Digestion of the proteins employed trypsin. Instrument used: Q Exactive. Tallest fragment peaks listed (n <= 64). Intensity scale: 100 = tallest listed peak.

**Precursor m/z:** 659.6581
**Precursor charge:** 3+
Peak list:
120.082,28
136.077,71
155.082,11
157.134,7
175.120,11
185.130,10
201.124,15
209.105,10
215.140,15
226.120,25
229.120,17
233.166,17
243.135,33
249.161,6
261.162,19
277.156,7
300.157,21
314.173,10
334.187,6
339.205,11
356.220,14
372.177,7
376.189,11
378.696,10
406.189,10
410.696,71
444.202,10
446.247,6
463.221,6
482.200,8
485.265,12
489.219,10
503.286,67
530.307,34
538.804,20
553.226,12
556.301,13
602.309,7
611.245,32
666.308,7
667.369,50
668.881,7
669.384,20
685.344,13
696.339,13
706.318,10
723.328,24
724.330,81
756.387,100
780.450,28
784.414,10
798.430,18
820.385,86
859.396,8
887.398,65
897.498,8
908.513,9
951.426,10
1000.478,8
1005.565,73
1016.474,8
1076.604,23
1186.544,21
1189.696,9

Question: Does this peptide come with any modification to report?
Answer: Affirmative: oxidation on M14 and carbamidomethylation on C16.

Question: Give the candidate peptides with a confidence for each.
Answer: LELELAEVEMPGLM(ox)AC(cam)R - almost certain, 99%

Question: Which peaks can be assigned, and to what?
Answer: y1 = 175.12; a2 = 215.14; b2 = 243.14; internal AEV = 300.16; internal ELA = 314.17; b3 = 356.22; internal ELE = 372.18; y7-CH4SO^2+ = 378.70; y3 = 406.19; y7^2+ = 410.70; b4 = 485.27; y4 = 553.23; y5-CH4SO = 602.31; y5 = 666.31; b6 = 669.38; y6 = 723.33; y7-CH4SO = 756.39; b7 = 798.43; y7 = 820.39; b8 = 897.50; y8 = 951.43; y9-CH4SO = 1016.47

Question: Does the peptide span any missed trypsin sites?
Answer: It has none.

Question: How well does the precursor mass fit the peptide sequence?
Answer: Theoretical m/z = 659.6545, thus error = +5.4 ppm.

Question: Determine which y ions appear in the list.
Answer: y1, y3, y4, y5, y6, y7 and y8.